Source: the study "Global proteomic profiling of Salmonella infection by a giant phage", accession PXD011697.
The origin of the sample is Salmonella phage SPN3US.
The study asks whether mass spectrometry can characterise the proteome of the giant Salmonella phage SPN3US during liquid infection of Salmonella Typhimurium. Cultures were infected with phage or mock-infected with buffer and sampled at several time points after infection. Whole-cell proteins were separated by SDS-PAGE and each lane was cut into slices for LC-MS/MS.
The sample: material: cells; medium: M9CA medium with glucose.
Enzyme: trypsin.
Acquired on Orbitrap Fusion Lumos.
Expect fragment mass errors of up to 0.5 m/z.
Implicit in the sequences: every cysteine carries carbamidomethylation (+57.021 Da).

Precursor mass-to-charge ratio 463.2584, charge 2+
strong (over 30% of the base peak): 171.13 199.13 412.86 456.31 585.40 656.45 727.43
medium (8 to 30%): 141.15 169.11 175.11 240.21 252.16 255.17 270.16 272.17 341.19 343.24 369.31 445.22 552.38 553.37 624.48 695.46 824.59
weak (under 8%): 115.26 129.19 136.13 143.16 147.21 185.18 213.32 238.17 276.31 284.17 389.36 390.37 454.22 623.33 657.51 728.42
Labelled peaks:
| m/z | ion |
|---|---|
| 171.13 | a2 |
| 175.11 | y1 |
| 199.13 | b2 |
| 252.16 | b3-H2O |
| 255.17 | y2-NH3 |
| 270.16 | b3 |
| 272.17 | y2 |
| 284.17 | y5-H2O 2+ |
| 341.19 | b4 |
| 343.24 | y3 |
| 412.86 | y8 2+ |
| 454.22 | precursor-H2O 2+ |
| 456.31 | y4 |
| 585.40 | y5 |
| 656.45 | y6 |
| 657.51 | y6 iso1 |
| 727.43 | y7 |
| 728.42 | y7 iso1 |
| 824.59 | y8 |
Putative peptide: TPAAEIAPR
ID confidence: 0.99
Mods: none; Elemental formula: C40H68N12O13; Error: -0.7 ppm; Explained intensity: 73%; Cleavages seen: 8 of 8; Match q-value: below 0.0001; Precursor neutral mass: 924.502 Da; Stretches of unproven order: none